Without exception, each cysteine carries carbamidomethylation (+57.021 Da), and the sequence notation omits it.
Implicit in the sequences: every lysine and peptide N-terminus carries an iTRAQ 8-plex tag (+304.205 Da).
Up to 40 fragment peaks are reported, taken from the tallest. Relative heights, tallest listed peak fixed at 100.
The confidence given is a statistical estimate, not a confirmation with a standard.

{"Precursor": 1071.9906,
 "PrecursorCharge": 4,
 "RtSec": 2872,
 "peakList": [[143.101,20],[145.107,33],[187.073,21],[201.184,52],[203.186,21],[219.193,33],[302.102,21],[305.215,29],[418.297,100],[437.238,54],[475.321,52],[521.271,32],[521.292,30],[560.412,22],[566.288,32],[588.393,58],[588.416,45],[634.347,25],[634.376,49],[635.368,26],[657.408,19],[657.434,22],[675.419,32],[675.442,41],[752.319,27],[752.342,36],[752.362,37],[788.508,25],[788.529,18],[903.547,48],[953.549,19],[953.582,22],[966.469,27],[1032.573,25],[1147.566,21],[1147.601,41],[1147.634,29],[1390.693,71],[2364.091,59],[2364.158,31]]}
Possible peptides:
* LGLSIDEDAGDVDADMPPLEEADVDAEGSKMEEVD (probable, 90%)
Molecular formula: C165[13C]14H286N42[15N]2O72S2
Theoretical neutral mass: 4283.9922 Da
Mass error: -13.7 ppm
Bonds covered: 10 of 34
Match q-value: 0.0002
Protein: Histidine kinase/HSP90-like ATPase domain-containing protein (Ahy_B01g052015, A0A445AND8)
Residues whose order the peaks leave open: A9-D11, V12-M16, P17-D35
Peaks accounted for: 418.297 is b1+; 437.238 is internal PPLE; 475.321 is b2+; 560.412 is a3+; 588.393 is b3+; 657.434 is b4-H2O+; 675.442 is b4+; 788.529 is b5+; 903.547 is b6+; 1032.573 is b7+; 1147.601 is b8+; 1390.693 is b11+; 2364.091 is y19+

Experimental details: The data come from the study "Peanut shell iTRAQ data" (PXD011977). Organism(s): Arachis hypogaea. Experimental condition: run type: fraction series; material: shell; extract: high-pH reversed-phase peptide fraction; itraq channels: mixed treatment conditions. The peptides result from digestion with trypsin. The instrument used was TripleTOF 5600.